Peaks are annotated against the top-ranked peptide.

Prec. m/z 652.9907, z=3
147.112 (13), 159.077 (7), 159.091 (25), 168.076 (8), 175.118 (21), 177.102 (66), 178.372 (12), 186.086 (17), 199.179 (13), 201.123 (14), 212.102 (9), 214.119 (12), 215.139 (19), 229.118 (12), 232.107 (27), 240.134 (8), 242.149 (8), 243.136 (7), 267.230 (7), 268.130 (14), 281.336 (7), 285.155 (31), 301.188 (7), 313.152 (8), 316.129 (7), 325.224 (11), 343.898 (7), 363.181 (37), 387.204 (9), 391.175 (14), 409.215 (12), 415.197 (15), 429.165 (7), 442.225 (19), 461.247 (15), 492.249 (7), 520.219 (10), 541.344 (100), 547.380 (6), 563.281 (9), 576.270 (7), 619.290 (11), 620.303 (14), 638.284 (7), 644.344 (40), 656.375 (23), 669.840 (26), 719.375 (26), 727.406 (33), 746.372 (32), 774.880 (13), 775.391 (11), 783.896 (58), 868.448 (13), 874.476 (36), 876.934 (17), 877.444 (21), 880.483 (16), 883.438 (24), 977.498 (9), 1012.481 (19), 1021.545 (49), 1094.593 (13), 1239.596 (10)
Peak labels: int(TG) (159.077), imm. W (159.091), y1 (175.118), a1 (177.102), int(EV-CO) (201.123), int(VN) (214.119), int(EV) (229.118), int(WE) (316.129), a2 (363.181), b2 (391.175), int(WEV) (415.197), y8²⁺ (442.225), y4 (461.247), b3 (520.219), y10²⁺ (563.281), y5 (576.270), b4 (619.290), y11²⁺ (620.303), y12²⁺ (669.840), y13²⁺ (719.375), y7 (746.372), y14-H2O²⁺ (774.880), y14-NH3²⁺ (775.391), y14²⁺ (783.896), y15²⁺ (876.934), y8 (883.438), y9 (1012.481), y11 (1239.596)
Candidates, best first:
1. (+57.02)-FWEVVNLEHGIDQTGR (confidence 75%)
Neutral mass: 1955.950 Da

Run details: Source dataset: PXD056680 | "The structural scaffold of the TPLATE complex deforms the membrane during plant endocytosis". The sample analysed here came from Arabidopsis thaliana. The digestion used trypsin.